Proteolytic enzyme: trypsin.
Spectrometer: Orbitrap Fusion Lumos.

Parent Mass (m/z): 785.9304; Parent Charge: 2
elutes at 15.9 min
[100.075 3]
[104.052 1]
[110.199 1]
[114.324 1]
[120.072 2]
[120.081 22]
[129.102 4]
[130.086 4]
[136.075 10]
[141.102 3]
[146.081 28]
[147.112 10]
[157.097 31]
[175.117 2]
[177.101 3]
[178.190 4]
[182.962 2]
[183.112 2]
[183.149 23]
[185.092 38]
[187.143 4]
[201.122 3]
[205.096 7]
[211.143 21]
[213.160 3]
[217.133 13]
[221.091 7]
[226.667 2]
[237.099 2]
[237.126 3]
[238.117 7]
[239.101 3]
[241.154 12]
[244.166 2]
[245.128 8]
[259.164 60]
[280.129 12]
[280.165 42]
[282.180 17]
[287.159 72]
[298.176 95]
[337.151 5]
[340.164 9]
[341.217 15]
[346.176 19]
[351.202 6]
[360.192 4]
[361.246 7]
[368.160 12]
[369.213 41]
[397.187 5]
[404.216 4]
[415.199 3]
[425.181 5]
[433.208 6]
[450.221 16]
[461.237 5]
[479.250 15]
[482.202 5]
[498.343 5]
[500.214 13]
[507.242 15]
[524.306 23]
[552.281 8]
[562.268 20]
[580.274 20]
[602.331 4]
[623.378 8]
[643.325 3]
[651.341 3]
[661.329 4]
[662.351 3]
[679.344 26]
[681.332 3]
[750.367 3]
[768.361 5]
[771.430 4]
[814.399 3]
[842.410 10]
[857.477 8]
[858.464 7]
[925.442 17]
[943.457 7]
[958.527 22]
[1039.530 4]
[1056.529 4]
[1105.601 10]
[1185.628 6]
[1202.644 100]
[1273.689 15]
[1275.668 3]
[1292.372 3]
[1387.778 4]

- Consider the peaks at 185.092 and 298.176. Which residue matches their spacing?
  The residue mass of leucine or isoleucine (L/I) is 113.084, which matches the gap of 113.084.

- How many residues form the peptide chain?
  Its length is 14 residues.

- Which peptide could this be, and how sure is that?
  SPLAPFTSFVYTIK
Probability correct: 99%

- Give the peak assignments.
  y10 1202.644, b3 298.176, b3-H2O 280.165, b4 369.213, b2 185.092, a2 157.097, internal-PFTSFV 679.344, y4 524.306, internal-PL-CO 183.149, y8 958.527, imm F 120.081, internal-PL 211.143, internal-PFTSF 580.274, internal-PFT 346.176, internal-PLA 282.180, a4 341.217, y11 1273.689, internal-PF-CO 217.133, y9 1105.601, y1 147.112, imm Y 136.075, y7 857.477, internal-PF 245.128, y5 623.378, y3 361.246, internal-PFTS 433.208, b4-H2O 351.202, y10-NH3 1185.628, y1-H2O 129.102, y1-NH3 130.086

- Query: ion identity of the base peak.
  m/z 1202.644, ion y10, the last 10 residues (PFTSFVYTIK), charge 1+.

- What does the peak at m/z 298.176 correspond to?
  m/z 298.176 corresponds to b3, i.e. the first 3 residues (SPL), charge 1+.